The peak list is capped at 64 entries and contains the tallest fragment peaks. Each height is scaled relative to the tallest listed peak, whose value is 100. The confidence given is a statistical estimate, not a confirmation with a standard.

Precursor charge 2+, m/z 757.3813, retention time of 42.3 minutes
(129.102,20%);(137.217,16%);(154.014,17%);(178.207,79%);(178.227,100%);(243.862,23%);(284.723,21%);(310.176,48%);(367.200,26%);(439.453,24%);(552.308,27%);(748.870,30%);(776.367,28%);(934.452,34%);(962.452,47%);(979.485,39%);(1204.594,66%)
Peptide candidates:
1) ARYEAANWK(gg)YK: fairly high, 90%
Chemical formula: C69H100N20O19; Monoisotopic mass: 1512.7474 Da; Error: +0.5 ppm; Explained intensity: 47%; Backbone bonds with an ion: 3 of 10; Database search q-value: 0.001; Protein: Proteasome subunit alpha type-6 (PSMA6, P60900); Observed mass: 1512.748 Da; Residues the ladder does not order: A1-N7, Y10-K11
Ions assigned:
1204.594 b(9)
310.176 y(2)
962.452 b(8)
934.452 a(8)
748.870 precursor-NH3^2
776.367 b(7)
552.308 y(3)
129.102 y(1)-H2O

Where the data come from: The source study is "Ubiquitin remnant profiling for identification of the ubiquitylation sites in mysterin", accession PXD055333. Taxon: Homo sapiens. Sample conditions: strain: HEK293T; material: cells; genotype: mysterin wild type overexpression; extract: K-ε-GG ubiquitin remnant peptide enrichment. For digestion, trypsin was used. Fragment spectra were generated by HCD and measured on Orbitrap Fusion Lumos.